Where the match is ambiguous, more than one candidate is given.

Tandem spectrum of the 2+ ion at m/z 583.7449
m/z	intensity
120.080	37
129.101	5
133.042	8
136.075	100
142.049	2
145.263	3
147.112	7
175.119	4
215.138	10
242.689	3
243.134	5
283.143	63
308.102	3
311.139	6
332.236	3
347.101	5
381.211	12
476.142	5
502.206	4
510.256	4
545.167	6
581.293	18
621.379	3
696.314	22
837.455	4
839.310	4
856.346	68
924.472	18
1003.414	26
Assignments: 120.08 (immonium F) | 129.10 (y1-H2O) | 133.04 (immonium C(cam)) | 136.08 (immonium Y) | 147.11 (y1) | 283.14 (a2) | 308.10 (int. FC[Carbamidomethyl]) | 311.14 (b2) | 347.10 (int. C[Carbamidomethyl]DA) | 381.21 (y3) | 476.14 (int. C[Carbamidomethyl]DAE) | 502.21 (y8²⁺) | 510.26 (y4) | 581.29 (y5) | 696.31 (y6) | 839.31 (y7-NH3) | 856.35 (y7) | 1003.41 (y8)
Likeliest peptide: YFC[Carbamidomethyl]DAESFK (high, 99%)
Modified residues: carbamidomethylation on C3
Calculated monoisotopic mass: 1165.4750 Da
Mass error: +0.2 ppm
Share of listed intensity explained: 87%
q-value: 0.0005
From protein: Probable DNA-directed RNA polymerases I, II, and III subunit RPABC3 (rpb-8, Q19826)
Residues: 28-36
Organism: Caenorhabditis elegans
Order not shown by the fragments: S7-F8

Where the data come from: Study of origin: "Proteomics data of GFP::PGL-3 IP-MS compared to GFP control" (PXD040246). The sample derives from Caenorhabditis elegans. Experimental condition: material: embryos; treatment: heat stress (26 °C); extract: GFP-Trap immunoprecipitation. The peptides result from digestion with trypsin. Instrument and fragmentation method: Orbitrap Exploris 480, HCD.